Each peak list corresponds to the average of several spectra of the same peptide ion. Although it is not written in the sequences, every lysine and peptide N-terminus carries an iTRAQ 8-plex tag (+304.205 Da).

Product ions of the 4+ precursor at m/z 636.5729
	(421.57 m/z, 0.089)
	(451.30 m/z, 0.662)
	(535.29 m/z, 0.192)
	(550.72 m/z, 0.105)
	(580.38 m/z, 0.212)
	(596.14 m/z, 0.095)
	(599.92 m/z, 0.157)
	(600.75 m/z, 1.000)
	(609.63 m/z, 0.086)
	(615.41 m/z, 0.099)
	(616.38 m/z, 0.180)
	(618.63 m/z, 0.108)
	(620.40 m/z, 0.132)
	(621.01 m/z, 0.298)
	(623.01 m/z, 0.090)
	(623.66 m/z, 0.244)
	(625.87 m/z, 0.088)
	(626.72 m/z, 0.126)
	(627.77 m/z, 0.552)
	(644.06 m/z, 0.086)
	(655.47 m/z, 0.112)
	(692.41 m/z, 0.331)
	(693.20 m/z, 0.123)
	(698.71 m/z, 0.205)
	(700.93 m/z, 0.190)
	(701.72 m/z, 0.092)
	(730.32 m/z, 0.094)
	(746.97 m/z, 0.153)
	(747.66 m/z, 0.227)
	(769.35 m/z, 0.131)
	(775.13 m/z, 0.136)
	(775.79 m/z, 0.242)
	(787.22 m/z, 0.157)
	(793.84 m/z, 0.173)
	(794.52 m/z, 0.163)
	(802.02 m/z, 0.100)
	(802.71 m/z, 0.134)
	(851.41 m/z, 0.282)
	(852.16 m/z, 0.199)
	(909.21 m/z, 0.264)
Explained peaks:
| m/z | ion |
|---|---|
| 451.30 | y1 |
| 580.38 | y2 |
| 600.75 | b8++ |
| 644.06 | b9++ |
| 700.93 | b10++ |
| 793.84 | b11++ |
| 851.41 | b12++ |
| 909.21 | b13++ |
Call: YPIEHGVVSNWDDM[+15.9949]EK
Chance of being right: 0.98
Modified residues: oxidation on M14; Calculated monoisotopic mass: 2542.2623 Da; Share of listed intensity explained: 35%; Bonds covered: 8 of 15; Order not shown by the fragments: Y1-V8

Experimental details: Sample source (organism): Arabidopsis thaliana. Peptides were fragmented with CID. Low-resolution MS/MS; allow 0.5 m/z on fragment masses.